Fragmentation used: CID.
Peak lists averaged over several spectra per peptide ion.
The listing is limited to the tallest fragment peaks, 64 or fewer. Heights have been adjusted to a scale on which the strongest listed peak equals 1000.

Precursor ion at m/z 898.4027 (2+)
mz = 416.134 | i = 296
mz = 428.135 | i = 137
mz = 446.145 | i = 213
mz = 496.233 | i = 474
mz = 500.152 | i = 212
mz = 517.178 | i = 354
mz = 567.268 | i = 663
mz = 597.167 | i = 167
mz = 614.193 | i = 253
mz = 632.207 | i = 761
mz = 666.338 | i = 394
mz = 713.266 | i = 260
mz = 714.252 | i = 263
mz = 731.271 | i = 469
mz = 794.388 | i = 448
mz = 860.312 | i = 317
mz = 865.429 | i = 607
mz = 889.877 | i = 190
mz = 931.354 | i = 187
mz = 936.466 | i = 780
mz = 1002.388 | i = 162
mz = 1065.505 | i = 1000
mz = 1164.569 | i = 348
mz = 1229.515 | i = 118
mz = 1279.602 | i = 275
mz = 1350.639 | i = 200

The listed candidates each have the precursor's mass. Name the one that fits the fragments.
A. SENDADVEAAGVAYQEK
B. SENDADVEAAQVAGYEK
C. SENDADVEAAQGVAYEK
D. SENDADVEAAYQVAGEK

Answer B: SENDADVEAAQVAGYEK. Matched b and y ion counts: 16 for A, 18 for B, 15 for C and 14 for D.

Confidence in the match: 0.99
Peak labels:
496.233 y_4+
567.268 y_5+
666.338 y_6+
794.388 y_7+
865.429 y_8+
936.466 y_9+
1065.505 y_10+
1164.569 y_11+
1279.602 y_12+
1350.639 y_13+
446.145 b_4+
517.178 b_5+
632.207 b_6+
731.271 b_7+
860.312 b_8+
931.354 b_9+
1002.388 b_10+
1229.515 b_12+
428.135 b_4-H2O+
500.152 b_5-NH3+
614.193 b_6-H2O+
713.266 b_7-H2O+
714.252 b_7-NH3+
889.877 precursor-NH3++
416.134 internal-NDAD